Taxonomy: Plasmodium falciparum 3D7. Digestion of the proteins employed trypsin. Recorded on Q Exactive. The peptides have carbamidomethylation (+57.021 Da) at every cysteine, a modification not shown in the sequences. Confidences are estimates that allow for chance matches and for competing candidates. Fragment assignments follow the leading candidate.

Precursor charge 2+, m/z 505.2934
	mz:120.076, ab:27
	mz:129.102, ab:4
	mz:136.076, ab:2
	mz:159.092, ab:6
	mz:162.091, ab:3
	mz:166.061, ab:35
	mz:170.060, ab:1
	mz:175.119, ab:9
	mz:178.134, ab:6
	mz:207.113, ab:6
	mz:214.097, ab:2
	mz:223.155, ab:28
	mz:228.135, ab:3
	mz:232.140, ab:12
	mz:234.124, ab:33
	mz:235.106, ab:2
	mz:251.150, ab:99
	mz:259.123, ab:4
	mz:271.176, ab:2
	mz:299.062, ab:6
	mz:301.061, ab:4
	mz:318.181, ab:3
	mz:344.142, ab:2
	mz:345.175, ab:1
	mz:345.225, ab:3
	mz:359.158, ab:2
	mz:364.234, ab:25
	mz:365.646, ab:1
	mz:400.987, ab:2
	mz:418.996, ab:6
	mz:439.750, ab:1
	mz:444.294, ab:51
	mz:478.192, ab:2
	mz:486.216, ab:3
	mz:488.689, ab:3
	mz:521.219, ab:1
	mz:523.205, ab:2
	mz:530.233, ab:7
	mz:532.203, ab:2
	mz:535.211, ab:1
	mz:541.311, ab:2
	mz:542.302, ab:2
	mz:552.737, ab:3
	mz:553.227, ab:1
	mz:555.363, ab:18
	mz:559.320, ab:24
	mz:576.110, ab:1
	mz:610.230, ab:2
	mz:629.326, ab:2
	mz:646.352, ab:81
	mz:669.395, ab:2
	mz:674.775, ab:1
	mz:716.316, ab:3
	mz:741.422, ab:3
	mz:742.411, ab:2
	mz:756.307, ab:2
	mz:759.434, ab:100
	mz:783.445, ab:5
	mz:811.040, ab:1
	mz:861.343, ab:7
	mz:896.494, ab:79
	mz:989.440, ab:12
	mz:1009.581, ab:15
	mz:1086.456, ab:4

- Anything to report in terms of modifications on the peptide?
  Yes. Modification(s): deamidation on N5.

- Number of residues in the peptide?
  The peptide has 9 residues.

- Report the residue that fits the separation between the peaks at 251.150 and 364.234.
  Measured gap 113.084 versus residue mass 113.084: a match to leucine or isoleucine (L/I).

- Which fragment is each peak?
  y1 = 175.119; y4 = 444.294; y5 = 559.320; y6 = 646.352; y7 = 759.434; y8 = 896.494; b2 = 251.150; b3 = 364.234; y2-NH3 = 271.176; y6-NH3 = 629.326; y7-H2O = 741.422; y7-NH3 = 742.411; y8-H2O++ = 439.750; a2 = 223.155; prec = 1009.581; internal-SN[+0.9840]GV = 359.158

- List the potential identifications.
  IHISN[+0.9840]GVLR [0.99]

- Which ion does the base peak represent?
  The peak at m/z 759.434 comes from y7, that is, the last 7 residues (ISNGVLR), charge 1+.

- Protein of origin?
  Merozoite surface protein P38 (PFS38, Q8I423), residues 144 to 152.

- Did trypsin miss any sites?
  Count: 0.